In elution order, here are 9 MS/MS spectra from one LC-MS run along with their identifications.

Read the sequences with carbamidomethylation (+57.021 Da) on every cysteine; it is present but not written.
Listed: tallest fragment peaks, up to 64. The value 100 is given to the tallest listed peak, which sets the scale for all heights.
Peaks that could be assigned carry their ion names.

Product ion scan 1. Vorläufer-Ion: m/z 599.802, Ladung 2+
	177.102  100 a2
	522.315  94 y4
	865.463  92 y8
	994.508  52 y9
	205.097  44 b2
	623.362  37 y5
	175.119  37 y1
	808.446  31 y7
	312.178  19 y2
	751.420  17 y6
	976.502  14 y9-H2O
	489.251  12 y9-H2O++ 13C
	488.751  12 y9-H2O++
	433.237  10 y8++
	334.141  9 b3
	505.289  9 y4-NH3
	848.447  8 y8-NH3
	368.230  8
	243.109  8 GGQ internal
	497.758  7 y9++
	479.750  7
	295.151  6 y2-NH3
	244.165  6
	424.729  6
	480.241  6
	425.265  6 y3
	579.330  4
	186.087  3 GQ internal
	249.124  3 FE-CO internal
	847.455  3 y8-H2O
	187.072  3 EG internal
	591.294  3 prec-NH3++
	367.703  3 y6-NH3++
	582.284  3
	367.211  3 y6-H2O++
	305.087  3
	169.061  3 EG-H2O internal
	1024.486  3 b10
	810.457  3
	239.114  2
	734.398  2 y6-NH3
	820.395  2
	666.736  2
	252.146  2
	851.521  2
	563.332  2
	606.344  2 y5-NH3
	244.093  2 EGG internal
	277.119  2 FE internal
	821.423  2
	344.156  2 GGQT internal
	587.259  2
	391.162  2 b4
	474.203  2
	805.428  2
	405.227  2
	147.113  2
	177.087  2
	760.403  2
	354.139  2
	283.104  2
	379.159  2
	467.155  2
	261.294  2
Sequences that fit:
  GFEGGQTPLHR | 0.99
Bond coverage: 9 of 10

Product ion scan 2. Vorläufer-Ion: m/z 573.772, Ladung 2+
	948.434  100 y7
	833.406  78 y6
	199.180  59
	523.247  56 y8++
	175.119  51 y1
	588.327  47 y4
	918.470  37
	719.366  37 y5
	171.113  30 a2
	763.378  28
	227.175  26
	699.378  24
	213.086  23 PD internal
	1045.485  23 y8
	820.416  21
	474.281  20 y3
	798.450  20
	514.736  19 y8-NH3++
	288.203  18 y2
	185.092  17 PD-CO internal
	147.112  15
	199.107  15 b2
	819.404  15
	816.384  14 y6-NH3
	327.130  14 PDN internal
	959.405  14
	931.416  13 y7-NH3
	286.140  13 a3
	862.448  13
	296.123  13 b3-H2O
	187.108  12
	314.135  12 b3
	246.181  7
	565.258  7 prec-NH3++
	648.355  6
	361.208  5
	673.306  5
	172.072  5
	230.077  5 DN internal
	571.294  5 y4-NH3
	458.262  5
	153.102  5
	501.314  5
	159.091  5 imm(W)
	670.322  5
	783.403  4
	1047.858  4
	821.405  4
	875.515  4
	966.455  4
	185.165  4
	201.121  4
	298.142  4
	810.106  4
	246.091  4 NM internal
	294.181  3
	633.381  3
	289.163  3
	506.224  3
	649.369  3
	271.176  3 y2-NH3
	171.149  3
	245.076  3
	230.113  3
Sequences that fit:
  TPDNMNWLR | 0.99
Bond coverage: 8 of 8

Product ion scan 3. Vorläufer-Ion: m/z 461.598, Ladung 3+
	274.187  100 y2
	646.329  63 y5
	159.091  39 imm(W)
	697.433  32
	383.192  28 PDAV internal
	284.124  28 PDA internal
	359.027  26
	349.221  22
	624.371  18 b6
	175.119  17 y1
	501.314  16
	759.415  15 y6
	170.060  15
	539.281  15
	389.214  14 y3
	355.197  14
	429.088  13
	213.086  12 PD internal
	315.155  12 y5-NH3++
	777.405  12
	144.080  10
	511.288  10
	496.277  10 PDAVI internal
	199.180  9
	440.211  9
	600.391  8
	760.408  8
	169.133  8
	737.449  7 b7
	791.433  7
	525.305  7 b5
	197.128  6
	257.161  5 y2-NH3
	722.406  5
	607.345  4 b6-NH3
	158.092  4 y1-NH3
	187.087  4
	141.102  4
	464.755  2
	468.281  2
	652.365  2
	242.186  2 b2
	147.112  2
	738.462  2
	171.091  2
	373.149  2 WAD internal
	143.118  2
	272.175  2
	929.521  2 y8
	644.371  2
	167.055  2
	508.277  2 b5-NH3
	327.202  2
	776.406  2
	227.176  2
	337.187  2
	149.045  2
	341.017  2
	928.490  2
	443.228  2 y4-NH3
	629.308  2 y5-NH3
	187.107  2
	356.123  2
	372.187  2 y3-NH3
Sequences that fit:
  LKPDAVIWADVR | 0.99
Bond coverage: 8 of 11

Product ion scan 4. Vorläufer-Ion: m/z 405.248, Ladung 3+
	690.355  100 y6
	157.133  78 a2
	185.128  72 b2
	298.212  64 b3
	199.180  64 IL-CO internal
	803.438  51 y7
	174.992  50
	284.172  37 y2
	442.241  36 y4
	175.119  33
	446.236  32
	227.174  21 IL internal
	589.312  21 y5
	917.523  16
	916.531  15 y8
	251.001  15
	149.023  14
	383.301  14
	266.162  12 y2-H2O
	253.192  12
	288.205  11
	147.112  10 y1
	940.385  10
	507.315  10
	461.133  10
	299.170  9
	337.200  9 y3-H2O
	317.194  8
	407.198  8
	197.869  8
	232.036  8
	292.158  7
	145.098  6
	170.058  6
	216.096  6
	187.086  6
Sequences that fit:
  IAILITFSAHK | 0.99
Bond coverage: 8 of 10

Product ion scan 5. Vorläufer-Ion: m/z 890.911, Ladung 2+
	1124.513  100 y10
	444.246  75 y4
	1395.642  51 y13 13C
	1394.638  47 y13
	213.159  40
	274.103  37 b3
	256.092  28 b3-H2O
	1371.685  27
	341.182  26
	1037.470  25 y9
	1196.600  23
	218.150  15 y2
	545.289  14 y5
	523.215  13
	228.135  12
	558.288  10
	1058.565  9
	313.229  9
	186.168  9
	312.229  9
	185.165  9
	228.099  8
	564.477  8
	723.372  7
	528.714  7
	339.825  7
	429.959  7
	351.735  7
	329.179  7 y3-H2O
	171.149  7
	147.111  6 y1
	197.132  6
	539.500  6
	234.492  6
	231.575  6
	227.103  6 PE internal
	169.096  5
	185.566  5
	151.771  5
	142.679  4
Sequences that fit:
  DGTIGNVSFDETTPEAK | 0.90
Bond coverage: 8 of 16

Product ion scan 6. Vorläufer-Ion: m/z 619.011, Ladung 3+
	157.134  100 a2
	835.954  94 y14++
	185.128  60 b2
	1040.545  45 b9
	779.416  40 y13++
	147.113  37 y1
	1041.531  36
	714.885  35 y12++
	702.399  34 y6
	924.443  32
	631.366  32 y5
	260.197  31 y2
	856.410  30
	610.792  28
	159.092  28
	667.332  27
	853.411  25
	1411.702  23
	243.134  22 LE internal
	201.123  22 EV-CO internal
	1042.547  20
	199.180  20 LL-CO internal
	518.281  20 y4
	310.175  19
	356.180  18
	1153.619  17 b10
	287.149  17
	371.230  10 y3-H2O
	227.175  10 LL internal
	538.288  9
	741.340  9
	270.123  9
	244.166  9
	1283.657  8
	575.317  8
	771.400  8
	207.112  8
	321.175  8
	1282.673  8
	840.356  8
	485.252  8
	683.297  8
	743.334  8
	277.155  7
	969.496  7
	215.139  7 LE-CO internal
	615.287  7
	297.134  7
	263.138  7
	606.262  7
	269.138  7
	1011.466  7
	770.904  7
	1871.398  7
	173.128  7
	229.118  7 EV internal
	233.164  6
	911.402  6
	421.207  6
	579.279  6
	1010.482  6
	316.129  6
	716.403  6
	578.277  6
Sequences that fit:
  ALLEVRDENLALEELK | 0.99
Bond coverage: 9 of 15

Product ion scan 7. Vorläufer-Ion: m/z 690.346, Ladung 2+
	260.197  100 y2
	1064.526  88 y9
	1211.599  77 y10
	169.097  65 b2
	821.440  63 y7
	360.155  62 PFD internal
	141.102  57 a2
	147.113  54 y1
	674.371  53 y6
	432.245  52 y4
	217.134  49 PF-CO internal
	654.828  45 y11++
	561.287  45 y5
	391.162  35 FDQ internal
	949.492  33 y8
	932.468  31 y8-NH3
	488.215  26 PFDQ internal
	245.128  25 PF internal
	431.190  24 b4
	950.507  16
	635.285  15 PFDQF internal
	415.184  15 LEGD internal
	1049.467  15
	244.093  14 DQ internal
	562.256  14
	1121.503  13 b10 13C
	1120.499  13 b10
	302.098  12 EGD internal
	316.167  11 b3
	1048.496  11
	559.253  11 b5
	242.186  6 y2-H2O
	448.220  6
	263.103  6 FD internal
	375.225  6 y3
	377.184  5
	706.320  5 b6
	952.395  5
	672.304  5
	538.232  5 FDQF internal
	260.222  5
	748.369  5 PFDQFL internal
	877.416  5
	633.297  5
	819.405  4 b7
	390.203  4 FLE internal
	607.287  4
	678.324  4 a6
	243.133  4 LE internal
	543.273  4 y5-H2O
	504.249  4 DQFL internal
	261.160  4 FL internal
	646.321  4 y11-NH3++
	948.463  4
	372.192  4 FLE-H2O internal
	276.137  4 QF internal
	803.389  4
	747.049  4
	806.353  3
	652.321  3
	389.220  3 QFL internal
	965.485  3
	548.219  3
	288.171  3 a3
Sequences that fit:
  APFDQFLEGDIK | 0.99
Bond coverage: 11 of 11

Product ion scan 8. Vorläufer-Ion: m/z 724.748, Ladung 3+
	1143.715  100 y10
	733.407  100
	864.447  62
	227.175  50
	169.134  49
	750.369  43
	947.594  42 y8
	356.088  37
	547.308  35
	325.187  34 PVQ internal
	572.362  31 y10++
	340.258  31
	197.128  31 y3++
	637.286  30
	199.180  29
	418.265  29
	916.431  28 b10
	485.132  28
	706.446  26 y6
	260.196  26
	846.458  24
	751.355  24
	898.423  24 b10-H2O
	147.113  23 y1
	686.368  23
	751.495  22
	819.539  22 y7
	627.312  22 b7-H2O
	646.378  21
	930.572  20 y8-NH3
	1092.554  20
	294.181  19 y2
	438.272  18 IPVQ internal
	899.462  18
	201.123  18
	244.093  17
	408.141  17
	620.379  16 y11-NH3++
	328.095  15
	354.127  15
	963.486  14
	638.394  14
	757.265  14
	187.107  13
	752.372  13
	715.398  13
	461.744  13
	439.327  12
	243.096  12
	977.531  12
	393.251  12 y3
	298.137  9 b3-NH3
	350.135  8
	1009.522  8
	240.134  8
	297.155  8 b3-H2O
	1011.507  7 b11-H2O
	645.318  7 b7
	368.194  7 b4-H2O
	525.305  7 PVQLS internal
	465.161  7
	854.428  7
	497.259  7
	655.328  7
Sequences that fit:
  QSVATGTVDGIPVQLSLLVFK | 0.90
Bond coverage: 9 of 20
Apparently also in the isolation window: ILLVYEDYADLMSVEGTLK (3+, m/z 724.71): b2 227.175, y2 260.196, b3 340.258, y4 418.265, b4 439.327, y5 547.308, y6 646.378, y7 733.407, b7 846.458, y8 864.447, y9 977.531, b8 1009.522, y10 1092.554

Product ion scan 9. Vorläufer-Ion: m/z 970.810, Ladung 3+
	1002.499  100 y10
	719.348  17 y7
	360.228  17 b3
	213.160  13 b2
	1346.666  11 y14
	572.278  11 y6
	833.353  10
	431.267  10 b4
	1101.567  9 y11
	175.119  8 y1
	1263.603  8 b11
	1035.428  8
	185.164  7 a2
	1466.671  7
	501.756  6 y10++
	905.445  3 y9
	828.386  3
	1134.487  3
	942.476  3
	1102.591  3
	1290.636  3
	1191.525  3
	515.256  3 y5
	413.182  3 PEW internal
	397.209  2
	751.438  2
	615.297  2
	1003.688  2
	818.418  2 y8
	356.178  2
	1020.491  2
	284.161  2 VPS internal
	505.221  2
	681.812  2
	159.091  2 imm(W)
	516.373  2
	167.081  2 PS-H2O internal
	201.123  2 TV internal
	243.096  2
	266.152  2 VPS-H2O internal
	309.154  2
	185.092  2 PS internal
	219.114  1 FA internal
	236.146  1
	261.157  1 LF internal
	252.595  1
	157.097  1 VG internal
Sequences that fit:
  VLFAPEWGTFDMAVGSTVPSVFGGPADR | 0.90
Bond coverage: 13 of 27

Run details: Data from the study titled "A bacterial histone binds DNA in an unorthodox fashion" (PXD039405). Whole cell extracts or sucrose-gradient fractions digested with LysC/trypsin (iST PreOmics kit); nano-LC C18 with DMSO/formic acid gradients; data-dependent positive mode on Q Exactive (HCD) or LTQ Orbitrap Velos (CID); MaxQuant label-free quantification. Conditions of this sample: organism: Bdellovibrio bacteriovorus; material: cells; extract: whole cell extract; method: Q Exactive, HCD, 120 min gradient. The proteins underwent trypsin digestion. These are HCD spectra.